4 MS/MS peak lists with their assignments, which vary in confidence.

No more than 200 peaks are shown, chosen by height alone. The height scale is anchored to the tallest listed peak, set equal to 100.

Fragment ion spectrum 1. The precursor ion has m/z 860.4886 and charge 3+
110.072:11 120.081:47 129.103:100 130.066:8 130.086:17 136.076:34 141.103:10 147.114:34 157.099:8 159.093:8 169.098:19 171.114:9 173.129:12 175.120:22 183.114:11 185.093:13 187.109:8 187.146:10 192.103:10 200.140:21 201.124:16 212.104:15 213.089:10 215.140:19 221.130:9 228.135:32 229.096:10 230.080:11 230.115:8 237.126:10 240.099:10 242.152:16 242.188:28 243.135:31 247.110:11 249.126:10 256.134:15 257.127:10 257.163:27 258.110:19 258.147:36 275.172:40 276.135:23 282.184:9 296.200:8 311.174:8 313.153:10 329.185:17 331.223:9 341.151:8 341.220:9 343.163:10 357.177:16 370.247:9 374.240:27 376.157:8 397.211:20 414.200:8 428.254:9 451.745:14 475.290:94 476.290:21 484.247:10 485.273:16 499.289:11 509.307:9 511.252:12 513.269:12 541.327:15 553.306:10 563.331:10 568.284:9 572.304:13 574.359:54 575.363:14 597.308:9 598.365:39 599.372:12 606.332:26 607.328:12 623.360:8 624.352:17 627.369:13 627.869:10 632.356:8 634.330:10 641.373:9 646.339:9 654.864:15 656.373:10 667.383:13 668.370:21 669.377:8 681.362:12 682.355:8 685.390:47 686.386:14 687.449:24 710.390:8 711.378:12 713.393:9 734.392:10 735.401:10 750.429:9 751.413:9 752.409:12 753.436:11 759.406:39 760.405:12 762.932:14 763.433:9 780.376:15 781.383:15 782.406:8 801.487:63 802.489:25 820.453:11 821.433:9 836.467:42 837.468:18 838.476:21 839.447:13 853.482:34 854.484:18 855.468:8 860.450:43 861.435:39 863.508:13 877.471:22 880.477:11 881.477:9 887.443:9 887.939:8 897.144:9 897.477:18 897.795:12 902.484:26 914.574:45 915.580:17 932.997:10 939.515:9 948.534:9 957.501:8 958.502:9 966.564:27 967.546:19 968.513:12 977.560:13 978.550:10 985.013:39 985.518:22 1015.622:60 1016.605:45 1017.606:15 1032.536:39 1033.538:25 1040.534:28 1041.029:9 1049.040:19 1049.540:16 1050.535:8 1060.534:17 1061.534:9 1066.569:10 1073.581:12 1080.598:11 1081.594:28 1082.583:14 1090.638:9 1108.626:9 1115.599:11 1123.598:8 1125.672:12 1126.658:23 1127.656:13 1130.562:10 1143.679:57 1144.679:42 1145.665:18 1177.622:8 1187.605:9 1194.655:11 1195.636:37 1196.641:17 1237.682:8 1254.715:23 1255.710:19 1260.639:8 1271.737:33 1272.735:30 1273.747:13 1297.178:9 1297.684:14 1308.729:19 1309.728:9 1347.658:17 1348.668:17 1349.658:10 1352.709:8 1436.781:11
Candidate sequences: {"LKQEVSPALN[+0.9840]NLQQTLNIVTVQK": "probable", "LKQEVSPALNN[+0.9840]LQQTLNIVTVQK": "outside chance"}
Localization is not certain.
Fragment assignments, taking the likeliest candidate:
- y1-H2O+, 129.103
- y1-NH3+, 130.086
- internal-PA-CO, 141.103
- y1+, 147.114
- internal-SP-CO, 157.099
- internal-PA, 169.098
- internal-VT-CO, 173.129
- internal-VT-H2O, 183.114
- internal-SP, 185.093
- internal-VS, 187.109
- internal-TL-CO, 187.146
- internal-NL-CO, 200.140
- internal-VT, 201.124
- internal-QT-H2O, 212.104
- internal-TL, 215.140
- internal-NL, 228.135
- internal-N[+0.9840]N, 230.080
- internal-QT, 230.115
- internal-QE-H2O, 240.099
- internal-LQ, 242.152
- b2+, 242.188
- internal-QQ, 257.127
- y2-H2O+, 257.163
- internal-QE, 258.110
- y2-NH3+, 258.147
- y2+, 275.172
- internal-PAL, 282.184
- internal-TLN-H2O, 311.174
- internal-TLN, 329.185
- internal-LNI, 341.220
- internal-LN[+0.9840]N, 343.163
- internal-QEV, 357.177
- b3+, 370.247
- y3+, 374.240
- internal-PALN[+0.9840], 397.211
- internal-ALN[+0.9840]N, 414.200
- internal-NIVT, 428.254
- y4+, 475.290
- y4+ isotope, 476.290
- internal-KQEV, 485.273
- b4+, 499.289
- internal-PALN[+0.9840]N, 511.252
- y5+, 574.359
- y5+ isotope, 575.363
- y11-H2O++, 627.369
- y11-H2O++ isotope, 627.869
- b12++, 654.864
- b6-H2O+, 667.383
- b6-NH3+, 668.370
- b6-NH3+ isotope, 669.377
- b6+, 685.390
- y6+, 687.449
- y7+, 801.487
- y7+ isotope, 802.489
- b8+, 853.482
- b8+ isotope, 854.484
- y8+, 914.574
- y8+ isotope, 915.580
- b9+, 966.564
- y9+, 1015.622
- b10+, 1081.594
- y10-H2O+, 1125.672
- y10-NH3+, 1126.658
- y10-NH3+ isotope, 1127.656
- y10+, 1143.679
- y10+ isotope, 1144.679
- b11-H2O+, 1177.622
- b11+, 1195.636
- b11+ isotope, 1196.641
- y11-NH3+, 1254.715
- y11-NH3+ isotope, 1255.710
- y11+, 1271.737
- y11+ isotope, 1272.735
- y11+ 2nd isotope, 1273.747
- b12+, 1308.729
- b12+ isotope, 1309.728
- b13+, 1436.781

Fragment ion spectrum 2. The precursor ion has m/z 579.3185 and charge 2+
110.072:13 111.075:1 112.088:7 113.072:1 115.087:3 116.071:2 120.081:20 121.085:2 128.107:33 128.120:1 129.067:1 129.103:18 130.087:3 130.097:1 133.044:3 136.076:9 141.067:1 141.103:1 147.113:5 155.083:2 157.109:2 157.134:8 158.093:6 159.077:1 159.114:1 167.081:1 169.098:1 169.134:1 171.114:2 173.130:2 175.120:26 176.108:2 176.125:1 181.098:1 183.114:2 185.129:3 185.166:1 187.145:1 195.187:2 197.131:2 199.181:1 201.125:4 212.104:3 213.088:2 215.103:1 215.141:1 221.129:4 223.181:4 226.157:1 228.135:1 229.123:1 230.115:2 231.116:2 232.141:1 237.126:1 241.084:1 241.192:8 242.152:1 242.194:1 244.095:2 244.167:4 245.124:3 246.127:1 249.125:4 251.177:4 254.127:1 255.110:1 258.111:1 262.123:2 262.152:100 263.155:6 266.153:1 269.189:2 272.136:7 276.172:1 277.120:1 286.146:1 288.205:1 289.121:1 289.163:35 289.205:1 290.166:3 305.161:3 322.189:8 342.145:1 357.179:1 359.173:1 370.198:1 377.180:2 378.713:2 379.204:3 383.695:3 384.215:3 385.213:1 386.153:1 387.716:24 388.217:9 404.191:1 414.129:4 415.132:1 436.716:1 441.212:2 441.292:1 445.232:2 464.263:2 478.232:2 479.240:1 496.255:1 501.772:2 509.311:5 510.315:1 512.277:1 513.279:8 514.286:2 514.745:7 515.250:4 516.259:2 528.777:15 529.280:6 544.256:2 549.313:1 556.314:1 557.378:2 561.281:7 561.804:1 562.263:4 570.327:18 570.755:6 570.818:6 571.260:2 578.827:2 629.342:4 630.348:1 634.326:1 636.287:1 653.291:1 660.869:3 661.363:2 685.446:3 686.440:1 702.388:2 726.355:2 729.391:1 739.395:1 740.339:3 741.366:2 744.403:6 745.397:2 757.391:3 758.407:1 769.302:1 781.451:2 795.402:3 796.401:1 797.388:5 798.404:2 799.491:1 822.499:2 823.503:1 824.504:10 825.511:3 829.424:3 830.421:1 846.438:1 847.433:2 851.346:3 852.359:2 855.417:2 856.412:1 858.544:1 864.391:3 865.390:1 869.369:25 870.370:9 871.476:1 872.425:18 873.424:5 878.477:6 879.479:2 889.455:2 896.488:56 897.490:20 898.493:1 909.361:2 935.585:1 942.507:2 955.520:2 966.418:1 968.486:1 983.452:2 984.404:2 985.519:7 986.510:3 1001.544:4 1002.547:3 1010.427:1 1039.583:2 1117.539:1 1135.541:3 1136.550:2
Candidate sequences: {"[+42.0106]-LLDQLRDSR": "probable"}
Fragment assignments:
- Imm-R-NH3, 112.088
- a1+, 128.107
- y1-H2O+, 157.109
- y1-NH3+, 158.093
- y1+, 175.120
- y1+ isotope, 176.125
- a2+, 241.192
- internal-QL, 242.152
- a2+ isotope, 242.194
- internal-DQ, 244.095
- y2-NH3+, 245.124
- y2-NH3+ isotope, 246.127
- b2-H2O+, 251.177
- y2+, 262.152
- y2+ isotope, 263.155
- b2+, 269.189
- internal-RD, 272.136
- internal-LDQ, 357.179
- y3-H2O+, 359.173
- y3+, 377.180
- y6-H2O++, 378.713
- y6-NH3++, 379.204
- b3+, 384.215
- y6++, 387.716
- y6++ isotope, 388.217
- y7-NH3++, 436.716
- y7++, 445.232
- y8++, 501.772
- b4+, 512.277
- internal-DQLR, 513.279
- internal-DQLR isotope, 514.286
- y5-NH3+, 629.342
- y5-NH3+ isotope, 630.348
- y7-NH3+, 872.425
- y7-NH3+ isotope, 873.424
- b7-H2O+, 878.477
- b7-H2O+ isotope, 879.479
- y7+, 889.455
- b7+, 896.488
- b7+ isotope, 897.490
- b7+ 2nd isotope, 898.493
- y8-NH3+, 985.519

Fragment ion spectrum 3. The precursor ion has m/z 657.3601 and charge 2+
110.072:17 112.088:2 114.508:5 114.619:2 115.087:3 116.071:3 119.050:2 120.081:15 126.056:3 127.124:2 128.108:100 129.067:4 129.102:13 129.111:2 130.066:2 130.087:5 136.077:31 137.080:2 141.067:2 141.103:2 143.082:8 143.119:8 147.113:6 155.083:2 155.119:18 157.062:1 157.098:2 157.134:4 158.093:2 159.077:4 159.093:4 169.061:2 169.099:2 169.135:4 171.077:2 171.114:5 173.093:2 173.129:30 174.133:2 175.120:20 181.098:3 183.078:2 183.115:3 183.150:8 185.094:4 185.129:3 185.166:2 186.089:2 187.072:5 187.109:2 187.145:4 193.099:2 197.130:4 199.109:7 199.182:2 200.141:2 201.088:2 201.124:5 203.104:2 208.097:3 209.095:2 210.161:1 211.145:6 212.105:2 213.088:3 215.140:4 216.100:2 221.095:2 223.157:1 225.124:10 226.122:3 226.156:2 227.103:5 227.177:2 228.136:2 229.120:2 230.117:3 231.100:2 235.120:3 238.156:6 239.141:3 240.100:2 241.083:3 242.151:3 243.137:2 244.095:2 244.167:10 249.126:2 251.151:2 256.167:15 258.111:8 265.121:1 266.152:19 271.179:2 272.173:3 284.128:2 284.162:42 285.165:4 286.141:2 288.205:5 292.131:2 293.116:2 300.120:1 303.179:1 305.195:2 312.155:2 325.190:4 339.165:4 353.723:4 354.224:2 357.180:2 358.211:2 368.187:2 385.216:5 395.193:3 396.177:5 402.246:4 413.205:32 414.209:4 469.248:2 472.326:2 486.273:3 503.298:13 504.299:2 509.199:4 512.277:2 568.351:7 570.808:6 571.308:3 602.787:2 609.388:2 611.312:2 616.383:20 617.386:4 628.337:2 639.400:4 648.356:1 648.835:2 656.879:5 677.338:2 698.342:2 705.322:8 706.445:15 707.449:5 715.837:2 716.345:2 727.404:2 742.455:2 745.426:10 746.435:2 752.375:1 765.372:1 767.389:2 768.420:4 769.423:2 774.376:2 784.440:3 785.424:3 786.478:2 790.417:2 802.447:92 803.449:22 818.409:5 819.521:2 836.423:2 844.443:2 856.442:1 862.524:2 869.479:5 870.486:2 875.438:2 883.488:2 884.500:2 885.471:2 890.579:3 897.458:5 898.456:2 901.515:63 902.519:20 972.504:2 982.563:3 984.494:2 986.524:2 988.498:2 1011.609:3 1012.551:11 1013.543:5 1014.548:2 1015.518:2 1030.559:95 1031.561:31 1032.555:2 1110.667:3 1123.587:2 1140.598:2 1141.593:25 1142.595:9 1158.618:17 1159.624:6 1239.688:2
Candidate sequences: {"[+42.0106]-IQEVGEITNLR": "probable"}
Fragment assignments:
- Imm-R-NH3, 112.088
- a1+, 128.108
- internal-VG-CO, 129.102
- a1+ isotope, 129.111
- internal-VG, 157.098
- y1-NH3+, 158.093
- internal-GE-CO, 159.077
- internal-GE-H2O, 169.061
- y1+, 175.120
- internal-GE, 187.072
- internal-IT-CO, 187.145
- internal-IT-H2O, 197.130
- internal-NL-CO, 200.141
- internal-EV-CO, 201.124
- internal-IT, 215.140
- internal-TN, 216.100
- internal-EI-H2O, 225.124
- internal-NL, 228.136
- internal-EV, 229.120
- internal-QE-CO, 230.117
- internal-QE-H2O, 240.100
- internal-EI, 243.137
- a2+, 256.167
- internal-QE, 258.111
- b2-H2O+, 266.152
- y2-NH3+, 271.179
- b2+, 284.162
- b2+ isotope, 285.165
- internal-EVG, 286.141
- y2+, 288.205
- internal-QEV, 357.180
- b3-H2O+, 395.193
- b3-NH3+, 396.177
- y3+, 402.246
- b3+, 413.205
- b3+ isotope, 414.209
- y4-NH3+, 486.273
- y4+, 503.298
- y4+ isotope, 504.299
- b4+, 512.277
- y10-H2O++, 570.808
- y10-H2O++ isotope, 571.308
- y5+, 616.383
- y5+ isotope, 617.386
- parent-H2O++, 648.356
- b6+, 698.342
- y6+, 745.426
- y6+ isotope, 746.435
- y7-H2O+, 784.440
- y7-NH3+, 785.424
- y7+, 802.447
- y7+ isotope, 803.449
- y8+, 901.515
- y8+ isotope, 902.519
- y9-H2O+, 1012.551
- y9+, 1030.559
- y9+ isotope, 1031.561
- y9+ 2nd isotope, 1032.555
- y10-H2O+, 1140.598
- y10-NH3+, 1141.593
- y10-NH3+ isotope, 1142.595
- y10+, 1158.618
- y10+ isotope, 1159.624

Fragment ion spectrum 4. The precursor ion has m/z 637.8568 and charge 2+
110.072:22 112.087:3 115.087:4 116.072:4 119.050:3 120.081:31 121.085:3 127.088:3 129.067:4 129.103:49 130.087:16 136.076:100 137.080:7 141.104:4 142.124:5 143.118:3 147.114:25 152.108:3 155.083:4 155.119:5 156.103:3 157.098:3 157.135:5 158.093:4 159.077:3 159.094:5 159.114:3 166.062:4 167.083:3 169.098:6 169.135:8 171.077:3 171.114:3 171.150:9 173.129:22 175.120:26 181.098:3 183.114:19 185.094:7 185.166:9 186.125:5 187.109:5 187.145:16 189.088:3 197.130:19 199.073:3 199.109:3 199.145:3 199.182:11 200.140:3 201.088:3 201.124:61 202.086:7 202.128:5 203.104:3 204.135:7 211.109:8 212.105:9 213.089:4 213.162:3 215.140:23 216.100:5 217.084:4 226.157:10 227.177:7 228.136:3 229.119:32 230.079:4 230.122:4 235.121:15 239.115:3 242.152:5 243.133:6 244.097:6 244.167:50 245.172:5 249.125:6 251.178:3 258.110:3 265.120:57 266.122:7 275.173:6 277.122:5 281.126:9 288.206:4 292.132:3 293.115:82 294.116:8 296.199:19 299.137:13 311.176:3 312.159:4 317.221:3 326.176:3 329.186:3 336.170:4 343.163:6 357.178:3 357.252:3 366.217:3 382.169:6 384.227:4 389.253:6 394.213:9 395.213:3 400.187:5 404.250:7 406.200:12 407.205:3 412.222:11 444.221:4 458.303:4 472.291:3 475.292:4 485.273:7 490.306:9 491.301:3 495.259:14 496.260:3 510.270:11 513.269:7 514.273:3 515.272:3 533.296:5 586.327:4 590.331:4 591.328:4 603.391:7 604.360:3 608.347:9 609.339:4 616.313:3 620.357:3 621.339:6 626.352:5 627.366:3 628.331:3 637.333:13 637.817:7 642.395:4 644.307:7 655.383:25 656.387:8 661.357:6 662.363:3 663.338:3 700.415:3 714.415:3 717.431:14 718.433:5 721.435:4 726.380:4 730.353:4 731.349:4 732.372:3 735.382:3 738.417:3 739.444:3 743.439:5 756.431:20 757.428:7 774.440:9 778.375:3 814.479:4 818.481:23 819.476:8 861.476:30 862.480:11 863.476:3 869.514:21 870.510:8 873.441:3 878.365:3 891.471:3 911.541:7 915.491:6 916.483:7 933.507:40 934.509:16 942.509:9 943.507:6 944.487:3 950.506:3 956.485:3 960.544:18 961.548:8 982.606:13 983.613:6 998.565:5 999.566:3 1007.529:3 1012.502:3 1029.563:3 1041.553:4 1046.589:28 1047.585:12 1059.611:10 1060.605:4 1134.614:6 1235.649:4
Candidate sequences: {"EVIDTNLTTLR": "favoured"}
Fragment assignments:
- Imm-R-NH3, 112.087
- y1-NH3+, 158.093
- y1+, 175.120
- a2+, 201.124
- a2+ isotope, 202.128
- b2-H2O+, 211.109
- b2+, 229.119
- b2+ isotope, 230.122
- y2+, 288.206
- y3+, 389.253
- y4-H2O+, 472.291
- y4+, 490.306
- y5+, 603.391
- y6-NH3+, 700.415
- y6+, 717.431
- y6+ isotope, 718.433
- y7+, 818.481
- y8-H2O+, 915.491
- y8-NH3+, 916.483
- y8+, 933.507
- y8+ isotope, 934.509
- y9-NH3+, 1029.563
- y9+, 1046.589
- y9+ isotope, 1047.585

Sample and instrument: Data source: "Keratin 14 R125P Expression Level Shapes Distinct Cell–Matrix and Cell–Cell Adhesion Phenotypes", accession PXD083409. Sampled organism(s): Homo sapiens. Cells grown 72 h, crosslinked with DTBP, lysed in RIPA, cell bodies washed off, adhesion complexes scraped, acetone-precipitated, in-gel trypsin digested; nanoLC-MS/MS (UltiMate 3000, Q Exactive HF, 60 min gradient), Mascot/Scaffold spectral counting. Enzyme: trypsin. Measurements were performed with Q Exactive HF as the instrument.